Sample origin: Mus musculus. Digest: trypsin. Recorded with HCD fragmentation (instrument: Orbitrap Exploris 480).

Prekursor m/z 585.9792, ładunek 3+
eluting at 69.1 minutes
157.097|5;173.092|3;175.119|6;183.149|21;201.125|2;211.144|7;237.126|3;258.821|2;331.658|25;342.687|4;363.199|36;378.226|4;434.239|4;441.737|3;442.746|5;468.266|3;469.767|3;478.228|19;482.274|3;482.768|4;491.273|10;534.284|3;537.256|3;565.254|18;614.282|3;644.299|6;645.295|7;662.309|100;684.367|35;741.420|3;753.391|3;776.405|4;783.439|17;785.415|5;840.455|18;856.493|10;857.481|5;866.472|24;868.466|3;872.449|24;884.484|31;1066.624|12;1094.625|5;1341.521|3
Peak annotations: 175.119 -> y_1; 183.149 -> PI-CO internal; 201.125 -> VT internal; 211.144 -> PI internal; 331.658 -> y_6(2+); 342.687 -> b_6(2+); 363.199 -> y_3; 434.239 -> b_8-NH3(2+); 442.746 -> b_8(2+); 478.228 -> y_4; 482.274 -> b_9-H2O(2+); 491.273 -> b_9(2+); 565.254 -> y_5; 644.299 -> y_6-H2O; 662.309 -> y_6; 684.367 -> b_6; 783.439 -> b_7; 856.493 -> a_8; 866.472 -> b_8-H2O; 872.449 -> y_8; 884.484 -> b_8; 1066.624 -> a_10; 1094.625 -> b_10
Likeliest peptide: IGRIEDVTPIPSDSTR
Probability correct: 99%
PTMs: none; Elemental formula: C74H126N22O27; Precursor mass error: -0.3 ppm; Bond coverage: 9 of 15; Protein match: Small ribosomal subunit protein uS11 (Rps14, P62264); Residues the ladder does not order: I1-D6, S14-T15